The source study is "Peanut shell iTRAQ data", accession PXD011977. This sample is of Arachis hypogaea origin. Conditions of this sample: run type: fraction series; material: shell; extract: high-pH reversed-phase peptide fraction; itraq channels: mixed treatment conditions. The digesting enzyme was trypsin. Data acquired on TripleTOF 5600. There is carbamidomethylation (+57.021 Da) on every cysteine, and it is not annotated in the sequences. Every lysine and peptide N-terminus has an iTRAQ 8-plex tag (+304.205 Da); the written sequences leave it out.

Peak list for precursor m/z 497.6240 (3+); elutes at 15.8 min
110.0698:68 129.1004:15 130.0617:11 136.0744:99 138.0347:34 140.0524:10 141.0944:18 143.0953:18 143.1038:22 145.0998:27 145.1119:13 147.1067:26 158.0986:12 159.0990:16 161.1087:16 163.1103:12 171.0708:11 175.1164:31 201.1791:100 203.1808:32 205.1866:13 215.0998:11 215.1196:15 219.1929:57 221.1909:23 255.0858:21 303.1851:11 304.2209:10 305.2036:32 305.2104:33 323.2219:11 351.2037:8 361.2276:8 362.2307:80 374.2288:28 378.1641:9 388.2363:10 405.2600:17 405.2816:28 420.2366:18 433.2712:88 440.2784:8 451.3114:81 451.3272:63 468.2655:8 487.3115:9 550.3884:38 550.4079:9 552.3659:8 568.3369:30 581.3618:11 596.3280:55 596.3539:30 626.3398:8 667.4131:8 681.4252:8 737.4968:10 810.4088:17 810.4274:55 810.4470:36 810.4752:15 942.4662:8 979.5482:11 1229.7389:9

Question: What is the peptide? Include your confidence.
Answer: GAYVDMVK [0.99]

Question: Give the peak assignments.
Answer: 136.07: Y immonium, 305.21: intact tag, 362.23: b1, 378.16: int(YVD), 405.28: a2, 433.27: b2, 451.31: y1, 550.39: y2, 568.34: a3, 596.33: b3, 681.43: y3, 810.43: b5

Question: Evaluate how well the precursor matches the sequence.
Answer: Theoretical m/z 497.6214; mass error +5.2 ppm.